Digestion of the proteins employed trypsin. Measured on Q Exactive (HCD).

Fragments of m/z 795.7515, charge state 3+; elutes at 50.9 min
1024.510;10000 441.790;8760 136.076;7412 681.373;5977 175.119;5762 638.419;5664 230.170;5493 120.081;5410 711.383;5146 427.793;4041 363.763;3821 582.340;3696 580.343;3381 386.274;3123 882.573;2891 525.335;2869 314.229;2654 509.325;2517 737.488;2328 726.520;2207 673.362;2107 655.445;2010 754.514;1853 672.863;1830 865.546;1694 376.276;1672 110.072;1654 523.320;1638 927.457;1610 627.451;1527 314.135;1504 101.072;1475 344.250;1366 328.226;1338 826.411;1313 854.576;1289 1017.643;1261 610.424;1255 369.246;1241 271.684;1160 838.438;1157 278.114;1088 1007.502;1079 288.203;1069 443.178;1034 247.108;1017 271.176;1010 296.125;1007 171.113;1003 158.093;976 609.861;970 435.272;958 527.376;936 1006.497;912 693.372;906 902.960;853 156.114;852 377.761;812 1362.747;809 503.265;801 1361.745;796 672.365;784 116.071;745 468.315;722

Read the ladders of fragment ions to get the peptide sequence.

The 3+ precursor ion, m/z 795.7515, has neutral mass 2384.233 Da.

From the C-terminus, the y series, with water plus one proton (19.018) as its origin:
y1 175.119: +156.101 = R
y2 288.203: +113.084 = L/I
y3 435.272: +147.069 = F
y4 582.340: +147.068 = F
y5 711.383: +129.043 = E
y6 826.411: +115.028 = D
y7 927.457: +101.046 = T
y8 1024.510: +97.053 = P
Subtracting the last y ion from MH+: 1360.73 = residues not identified by this step

The b ions, taken from the N-terminus, build up from a proton (1.007):
b1 386.274: +385.267 = R with the terminal +229.16
b 655.445: +269.171 = a gap that could be L/I + R
b 754.514: +99.069 = V
b 882.573: +128.059 = Q
b 1361.745: +479.172 = residues not identified by this step

From these steps alone: (tmt)-R{269.171}VQ{479.172}PTDEFFLR. Leu and Ile weigh the same, so both are written L.

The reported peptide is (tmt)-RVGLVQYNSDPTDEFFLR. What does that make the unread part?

Gap 269.171 -> VGL (269.174)
Gap 479.172 -> YNSD (479.165)
The whole peptide comes to 2384.233 Da, against 2384.233 measured.

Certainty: 0.99
Ions assigned: 175.119: y1 +R, 288.203: y2 +L, 435.272: y3 +F, 582.340: y4 +F, 711.383: y5 +E, 826.411: y6 +D, 927.457: y7 +T, 1024.510: y8 +P, 386.274: b1 +(tmt)-R, 271.684: b3 2+ +VG, 655.445: b4 +L, 328.226: b4 2+, 754.514: b5 +V, 377.761: b5 2+, 882.573: b6 +Q, 441.790: b6 2+, 523.320: b7 2+ +Y, 580.343: b8 2+ +N, 1361.745: b10 +SD, 681.373: b10 2+, 158.093: y1-NH3, 271.176: y2-NH3, 693.372: y5-H2O, 1006.497: y8-H2O, 468.315: b2-NH3, 525.335: b3-NH3, 638.419: b4-NH3, 737.488: b5-NH3, 369.246: b5-NH3 2+, 865.546: b6-NH3, 672.365: b10-H2O 2+, 672.863: b10-NH3 2+, 627.451: a4, 726.520: a5, 854.576: a6, 171.113: int. GL, 278.114: int. YN, 296.125: int. DPT-H2O, 314.135: int. DPT, 443.178: int. PTDE, 101.072: immonium Q, 120.081: immonium F, 136.076: immonium Y, 230.170: whole tag, 673.362: b10-NH3 2+ iso1, 1007.502: y8-H2O iso1, 1362.747: b10 iso1